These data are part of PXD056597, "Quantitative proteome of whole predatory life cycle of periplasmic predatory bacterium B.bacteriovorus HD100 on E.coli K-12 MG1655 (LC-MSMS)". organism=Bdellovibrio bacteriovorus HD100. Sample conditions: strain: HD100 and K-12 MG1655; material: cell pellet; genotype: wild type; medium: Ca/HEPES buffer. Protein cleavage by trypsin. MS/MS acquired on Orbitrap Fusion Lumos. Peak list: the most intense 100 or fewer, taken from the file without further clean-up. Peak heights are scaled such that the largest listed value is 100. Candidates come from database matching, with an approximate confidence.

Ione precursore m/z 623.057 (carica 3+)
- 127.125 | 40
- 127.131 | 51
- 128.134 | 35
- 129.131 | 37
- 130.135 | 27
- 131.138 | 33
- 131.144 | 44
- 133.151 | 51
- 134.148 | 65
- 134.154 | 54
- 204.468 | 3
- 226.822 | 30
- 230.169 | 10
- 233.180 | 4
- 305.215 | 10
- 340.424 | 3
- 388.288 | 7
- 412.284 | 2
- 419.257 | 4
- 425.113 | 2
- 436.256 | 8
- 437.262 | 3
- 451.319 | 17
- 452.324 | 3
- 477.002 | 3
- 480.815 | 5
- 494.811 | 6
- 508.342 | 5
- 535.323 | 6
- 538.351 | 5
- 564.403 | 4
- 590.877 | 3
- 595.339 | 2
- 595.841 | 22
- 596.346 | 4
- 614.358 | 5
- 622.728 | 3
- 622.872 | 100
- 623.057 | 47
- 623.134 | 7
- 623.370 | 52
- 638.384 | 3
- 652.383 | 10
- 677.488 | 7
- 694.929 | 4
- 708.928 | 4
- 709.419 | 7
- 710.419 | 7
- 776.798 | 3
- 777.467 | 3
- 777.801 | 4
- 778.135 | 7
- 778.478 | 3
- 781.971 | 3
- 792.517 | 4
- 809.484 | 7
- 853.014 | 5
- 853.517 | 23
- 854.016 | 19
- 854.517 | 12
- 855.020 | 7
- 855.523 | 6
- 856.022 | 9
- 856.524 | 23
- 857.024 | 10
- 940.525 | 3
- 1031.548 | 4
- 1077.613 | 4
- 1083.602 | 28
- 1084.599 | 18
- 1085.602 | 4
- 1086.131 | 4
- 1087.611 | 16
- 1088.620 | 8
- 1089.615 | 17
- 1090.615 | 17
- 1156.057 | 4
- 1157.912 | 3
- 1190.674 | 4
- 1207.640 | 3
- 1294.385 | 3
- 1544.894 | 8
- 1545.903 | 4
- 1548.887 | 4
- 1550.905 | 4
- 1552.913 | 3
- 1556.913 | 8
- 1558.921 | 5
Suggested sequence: (+304.21)-NK(+304.21)HSDIIK(+304.21) (99%)
Chemical formula: C65[13C]21H146N16[15N]6O22
Share of listed intensity explained: 49%
Bonds covered: 6 of 7
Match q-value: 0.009
Protein match: ATP synthase subunit alpha (atpA, Q6MGM5)
Residues: 468-475
Neutral mass: 1866.149 Da
Residues whose order the peaks leave open: K2-H3
Fragment ions:
ion	m/z
reporter	127.13
reporter	127.13
reporter	128.13
reporter	129.13
reporter	130.14
reporter	131.14
reporter	131.14
reporter	133.15
reporter	134.15
reporter	134.15
tag ion	305.22
b1	419.26
y1	451.32
y1 M+1	452.32
b3²⁺	494.81
y2	564.40
b5²⁺	595.84
b5²⁺ M+1	596.35
p³⁺	623.06
b6²⁺	652.38
y3	677.49
b7²⁺	708.93
y4	792.52
b5	1190.67